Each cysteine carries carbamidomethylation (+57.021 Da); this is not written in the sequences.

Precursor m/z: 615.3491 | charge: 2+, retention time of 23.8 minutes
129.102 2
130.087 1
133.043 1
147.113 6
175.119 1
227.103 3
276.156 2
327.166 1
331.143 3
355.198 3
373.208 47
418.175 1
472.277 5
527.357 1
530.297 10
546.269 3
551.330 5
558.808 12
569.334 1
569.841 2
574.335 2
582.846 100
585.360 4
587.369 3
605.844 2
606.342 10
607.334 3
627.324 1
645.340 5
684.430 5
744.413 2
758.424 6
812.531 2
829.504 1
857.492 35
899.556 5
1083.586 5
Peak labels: {"y1-H2O": 129.102, "y1-NH3": 130.087, "Imm-C(cam)": 133.043, "y1": 147.113, "int PE": 227.103, "y2": 276.156, "b3": 331.143, "y3-H2O": 355.198, "y3": 373.208, "b4": 418.175, "y4": 472.277, "y9^2": 530.297, "b5": 546.269, "y10^2": 558.808, "y5": 585.360, "precursor-H2O^2": 606.342, "b6-H2O": 627.324, "b6": 645.340, "y6": 684.430, "b7": 758.424, "y7": 812.531, "b8": 857.492, "y8": 899.556, "b10": 1083.586}
Call: LGCSKVLVPEK
Certainty: confident, 99%
PTMs: only the fixed ones
Precursor mass error: -1.1 ppm
Matched intensity: 59%
Bonds covered: 10 of 10

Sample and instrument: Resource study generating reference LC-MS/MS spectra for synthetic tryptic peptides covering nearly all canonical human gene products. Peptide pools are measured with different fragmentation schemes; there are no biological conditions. Sample details: run type: standard. The method of fragmentation was HCD. Sample: chemically synthesised peptides.